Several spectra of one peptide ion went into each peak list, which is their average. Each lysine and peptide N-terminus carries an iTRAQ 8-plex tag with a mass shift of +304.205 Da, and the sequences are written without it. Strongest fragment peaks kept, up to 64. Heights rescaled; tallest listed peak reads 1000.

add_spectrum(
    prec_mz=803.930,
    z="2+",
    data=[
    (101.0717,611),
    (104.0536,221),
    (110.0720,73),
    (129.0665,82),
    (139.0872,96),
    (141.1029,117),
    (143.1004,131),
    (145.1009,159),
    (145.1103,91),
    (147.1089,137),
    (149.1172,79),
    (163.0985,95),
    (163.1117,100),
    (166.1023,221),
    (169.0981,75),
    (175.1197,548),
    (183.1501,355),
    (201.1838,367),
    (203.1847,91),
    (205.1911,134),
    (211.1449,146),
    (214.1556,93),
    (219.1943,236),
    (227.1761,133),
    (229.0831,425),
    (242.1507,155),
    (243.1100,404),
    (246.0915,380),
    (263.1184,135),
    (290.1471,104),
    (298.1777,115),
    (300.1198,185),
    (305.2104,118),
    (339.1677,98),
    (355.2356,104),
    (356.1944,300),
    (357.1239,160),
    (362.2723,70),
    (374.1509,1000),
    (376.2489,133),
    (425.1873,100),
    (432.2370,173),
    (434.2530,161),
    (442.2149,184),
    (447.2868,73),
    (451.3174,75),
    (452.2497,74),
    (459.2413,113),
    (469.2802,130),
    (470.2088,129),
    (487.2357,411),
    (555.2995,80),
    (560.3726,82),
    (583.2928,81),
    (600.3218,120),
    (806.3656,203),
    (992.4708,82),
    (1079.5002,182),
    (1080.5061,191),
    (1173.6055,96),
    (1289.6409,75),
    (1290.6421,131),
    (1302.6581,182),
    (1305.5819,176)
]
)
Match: ESGLMNAVTPQR
ID confidence: 0.60
Annotation: 175.1197 -> y_1, 1173.6055 -> y_11, 434.2530 -> b_1, 101.0717 -> Imm-Q, 104.0536 -> Imm-M, 305.2104 -> intact tag

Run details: The biological source of the sample is Escherichia coli. Fragmentation was done with HCD.